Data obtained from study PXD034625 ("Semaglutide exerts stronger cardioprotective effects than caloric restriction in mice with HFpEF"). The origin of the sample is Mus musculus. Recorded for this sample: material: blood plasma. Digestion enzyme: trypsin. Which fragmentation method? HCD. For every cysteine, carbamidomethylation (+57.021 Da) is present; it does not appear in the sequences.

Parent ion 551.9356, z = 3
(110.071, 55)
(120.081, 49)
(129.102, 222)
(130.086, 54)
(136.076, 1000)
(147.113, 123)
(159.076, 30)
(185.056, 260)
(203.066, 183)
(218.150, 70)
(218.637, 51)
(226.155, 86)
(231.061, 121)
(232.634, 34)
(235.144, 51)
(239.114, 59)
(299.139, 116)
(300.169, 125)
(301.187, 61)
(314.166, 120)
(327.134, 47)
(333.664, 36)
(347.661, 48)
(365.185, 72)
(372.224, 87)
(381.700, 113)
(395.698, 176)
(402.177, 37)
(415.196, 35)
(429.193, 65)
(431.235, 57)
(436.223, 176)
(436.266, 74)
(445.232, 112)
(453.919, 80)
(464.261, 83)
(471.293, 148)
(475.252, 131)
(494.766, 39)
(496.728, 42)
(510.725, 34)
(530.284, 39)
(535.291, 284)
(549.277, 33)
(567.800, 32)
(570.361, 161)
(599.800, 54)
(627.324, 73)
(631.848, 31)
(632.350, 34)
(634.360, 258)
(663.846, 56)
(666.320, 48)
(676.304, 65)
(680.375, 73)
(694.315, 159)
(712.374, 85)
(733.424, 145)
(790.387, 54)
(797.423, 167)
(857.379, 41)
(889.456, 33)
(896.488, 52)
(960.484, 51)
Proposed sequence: DDPKTHYYVVAM(ox)AK [high, 99%]
Molecular formula: C74H112N18O23S
Calculated mass: 1652.7868 Da
Explained intensity: 76%
Source protein: Inhibitor of carbonic anhydrase (Inhca, Q9DBD0)
Species: Mus musculus
Measured neutral mass: 1652.785 Da
Stretches of unproven order: none
Peak annotations:
ion	m/z
H immonium	110.07
y1-H2O	129.10
y1-NH3	130.09
Y immonium	136.08
y1	147.11
a2	203.07
y2	218.15
PK internal	226.16
b2	231.06
TH internal	239.11
YY-CO internal	299.14
y3-CH4SO	301.19
YY internal	327.13
b6²⁺	347.66
y3	365.19
y4-CH4SO	372.22
THY internal	402.18
b7²⁺	429.19
y4	436.22
PKTH internal	464.26
y5-CH4SO	471.29
y12³⁺	475.25
b8²⁺	510.73
y5	535.29
y9²⁺	549.28
y10-CH4SO²⁺	567.80
y6-CH4SO	570.36
y10²⁺	599.80
PKTHY internal	627.32
y11-CH4SO²⁺	631.85
y11-CH4SO²⁺ M+1	632.35
y6	634.36
y11²⁺	663.85
a6	666.32
b6-H2O	676.30
y12-CH4SO²⁺	680.38
b6	694.32
y12²⁺	712.37
y7-CH4SO	733.42
PKTHYY internal	790.39
y7	797.42
b7	857.38
y8-CH4SO	896.49
y8	960.48